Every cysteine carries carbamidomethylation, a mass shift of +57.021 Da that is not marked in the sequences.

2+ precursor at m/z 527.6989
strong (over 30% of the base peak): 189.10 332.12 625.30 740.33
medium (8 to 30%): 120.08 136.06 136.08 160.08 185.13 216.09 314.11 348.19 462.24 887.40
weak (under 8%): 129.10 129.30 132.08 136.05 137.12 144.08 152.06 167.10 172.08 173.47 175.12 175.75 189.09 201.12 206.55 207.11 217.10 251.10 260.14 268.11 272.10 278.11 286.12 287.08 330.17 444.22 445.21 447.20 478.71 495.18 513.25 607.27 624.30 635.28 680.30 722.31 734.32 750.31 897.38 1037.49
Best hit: S(ph)FDYNYR(+10), probability 0.99
Modified residues: phosphorylation on S1 and a heavy SILAC label on R7
Molecular formula: C38[13C]6H58N7[15N]4O17P
Theoretical neutral mass: 1053.3832 Da
Precursor mass error: +0.0 ppm
Share of listed intensity explained: 61%
Bond coverage: 6 of 6
Order not fixed by the main ion series: none
Labelled peaks:
ion	m/z
y(1)	185.13
y(2)	348.19
y(3)	462.24
y(4)	625.30
y(5)	740.33
y(6)	887.40
y(3)-H2O	444.22
y(3)-NH3	445.21
y(5)-H2O	722.31
b(2)-H3PO4	217.10
b(3)-H3PO4	332.12
b(4)-H3PO4	495.18
a(2)	287.08
p-H3PO4(2+)	478.71
int YN	278.11
imm F	120.08
imm Y	136.08

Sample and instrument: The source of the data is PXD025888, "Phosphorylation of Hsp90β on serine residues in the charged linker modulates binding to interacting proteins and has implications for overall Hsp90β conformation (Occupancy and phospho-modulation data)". Sample from Homo sapiens. Acquisition was done on Orbitrap Fusion.